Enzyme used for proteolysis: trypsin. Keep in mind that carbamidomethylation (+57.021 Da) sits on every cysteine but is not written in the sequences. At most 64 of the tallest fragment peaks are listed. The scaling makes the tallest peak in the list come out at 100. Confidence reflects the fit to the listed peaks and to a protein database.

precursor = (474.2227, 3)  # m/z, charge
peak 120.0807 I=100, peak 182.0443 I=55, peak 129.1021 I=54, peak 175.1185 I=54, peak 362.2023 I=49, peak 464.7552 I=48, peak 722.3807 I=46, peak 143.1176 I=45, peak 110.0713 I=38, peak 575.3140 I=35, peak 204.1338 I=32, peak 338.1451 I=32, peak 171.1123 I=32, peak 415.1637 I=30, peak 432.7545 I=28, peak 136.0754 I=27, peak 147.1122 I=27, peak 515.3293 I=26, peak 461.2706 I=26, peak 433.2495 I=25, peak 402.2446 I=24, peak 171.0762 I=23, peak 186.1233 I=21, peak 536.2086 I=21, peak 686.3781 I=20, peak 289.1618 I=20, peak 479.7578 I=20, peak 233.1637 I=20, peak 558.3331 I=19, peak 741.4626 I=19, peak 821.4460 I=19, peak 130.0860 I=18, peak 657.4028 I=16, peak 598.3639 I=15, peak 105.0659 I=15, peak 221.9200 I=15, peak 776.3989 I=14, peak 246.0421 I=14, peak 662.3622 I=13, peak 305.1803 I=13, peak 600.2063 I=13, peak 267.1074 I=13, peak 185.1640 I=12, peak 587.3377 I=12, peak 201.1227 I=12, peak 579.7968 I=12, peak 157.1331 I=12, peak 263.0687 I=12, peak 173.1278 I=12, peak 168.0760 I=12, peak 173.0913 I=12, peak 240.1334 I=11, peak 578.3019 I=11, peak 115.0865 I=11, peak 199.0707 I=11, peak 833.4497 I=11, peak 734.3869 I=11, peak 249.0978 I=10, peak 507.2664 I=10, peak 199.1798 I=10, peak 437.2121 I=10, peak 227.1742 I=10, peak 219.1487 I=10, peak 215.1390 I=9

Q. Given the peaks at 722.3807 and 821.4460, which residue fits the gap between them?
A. Subtraction gives 99.0653, which matches the residue mass of valine (V) (99.0684).

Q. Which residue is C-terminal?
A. K (lysine).

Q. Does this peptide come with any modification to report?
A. Yes, it is modified: oxidation on M2.

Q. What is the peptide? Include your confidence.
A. DM(ox)AEHVFNVGTGK
Match confidence: secure, 99%
Competing matches: none close

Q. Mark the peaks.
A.
m/z 147.1122: y1
m/z 204.1338: y2
m/z 305.1803: y3
m/z 362.2023: y4
m/z 461.2706: y5
m/z 575.3140: y6
m/z 722.3807: y7
m/z 821.4460: y8
m/z 479.7578: y9^2
m/z 579.7968: y11^2
m/z 263.0687: b2
m/z 600.2063: b5
m/z 129.1021: y1-H2O
m/z 130.0860: y1-NH3
m/z 186.1233: y2-H2O
m/z 173.0913: y4-NH3^2
m/z 199.0707: b2-CH4SO
m/z 536.2086: b5-CH4SO
m/z 338.1451: int AEH
m/z 437.2121: int AEHV
m/z 110.0713: Imm-H
m/z 120.0807: Imm-F

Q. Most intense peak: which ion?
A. mz=120.0807; ion=Imm-F; description=the immonium ion of phenylalanine

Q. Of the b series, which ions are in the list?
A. b2 and b5.